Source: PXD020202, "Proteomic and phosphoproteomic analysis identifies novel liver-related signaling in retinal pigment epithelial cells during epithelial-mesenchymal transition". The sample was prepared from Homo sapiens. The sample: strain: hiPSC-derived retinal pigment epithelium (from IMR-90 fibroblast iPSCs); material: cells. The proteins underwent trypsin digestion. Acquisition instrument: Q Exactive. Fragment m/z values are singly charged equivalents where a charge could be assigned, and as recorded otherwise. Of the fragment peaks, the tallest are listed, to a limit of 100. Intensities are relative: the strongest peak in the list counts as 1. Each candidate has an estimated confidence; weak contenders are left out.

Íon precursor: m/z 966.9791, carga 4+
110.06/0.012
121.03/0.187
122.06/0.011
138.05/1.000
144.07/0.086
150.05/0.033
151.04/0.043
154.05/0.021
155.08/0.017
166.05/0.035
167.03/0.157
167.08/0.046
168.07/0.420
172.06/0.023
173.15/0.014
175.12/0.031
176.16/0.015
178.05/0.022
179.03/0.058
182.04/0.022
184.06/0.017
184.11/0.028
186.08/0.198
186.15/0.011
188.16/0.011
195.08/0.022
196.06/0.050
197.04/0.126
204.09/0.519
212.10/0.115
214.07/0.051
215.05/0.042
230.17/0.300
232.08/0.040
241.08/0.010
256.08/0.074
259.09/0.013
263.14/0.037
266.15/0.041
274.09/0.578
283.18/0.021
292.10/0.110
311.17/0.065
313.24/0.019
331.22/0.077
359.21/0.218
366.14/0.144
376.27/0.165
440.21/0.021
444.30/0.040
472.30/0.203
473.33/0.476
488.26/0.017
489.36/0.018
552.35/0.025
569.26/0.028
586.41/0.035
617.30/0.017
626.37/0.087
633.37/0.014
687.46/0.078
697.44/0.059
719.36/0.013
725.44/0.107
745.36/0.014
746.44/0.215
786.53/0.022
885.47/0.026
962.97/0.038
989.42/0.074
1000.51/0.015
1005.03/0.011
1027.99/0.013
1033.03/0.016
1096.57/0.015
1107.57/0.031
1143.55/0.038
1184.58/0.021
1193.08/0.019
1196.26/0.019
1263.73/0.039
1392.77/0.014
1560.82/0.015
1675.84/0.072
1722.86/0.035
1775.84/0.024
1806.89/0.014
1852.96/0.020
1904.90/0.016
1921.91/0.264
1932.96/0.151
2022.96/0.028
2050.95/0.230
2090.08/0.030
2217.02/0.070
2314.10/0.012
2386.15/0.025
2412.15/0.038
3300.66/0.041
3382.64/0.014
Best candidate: [+229.1629]-EEEQEDLTK[+229.1629]DMDEPS[+79.9663]PVPNVEEVTLPK[+229.1629] [0.99]
PTMs: a TMT 6/10/11-plex tag on the N-terminus, a TMT 6/10/11-plex tag on K9, phosphorylation on S15 and a TMT 6/10/11-plex tag on K27 | Theoretical neutral mass: 3863.8884 Da | Error: -0.3 ppm | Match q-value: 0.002 | Source protein: SWI/SNF complex subunit SMARCC2 (SMARCC2, Q8TAQ2) | Residues: 333-359 | Protein's organism: Homo sapiens | Precursor neutral mass: 3863.887 Da | Stretches of unproven order: E5-D6, L7-K9, P14-E22
Ion assignments: tag ion (230.17); internal VPN (311.17); a1 (331.22); b1 (359.21); y1 (376.27); internal PNVE (440.21); y2 (473.33); b2 (488.26); internal PNVEE (569.26); y3 (586.41); b3 (617.30); y4 (687.46); internal K[+229.1629]DMD (719.36); b4 (745.36); y5 (786.53); b6 (989.42); b9 (1560.82); b10 (1675.84); b11 (1806.89); b12 (1921.91); a13 (2022.96); b13 (2050.95); b15-H3PO4 (2217.02)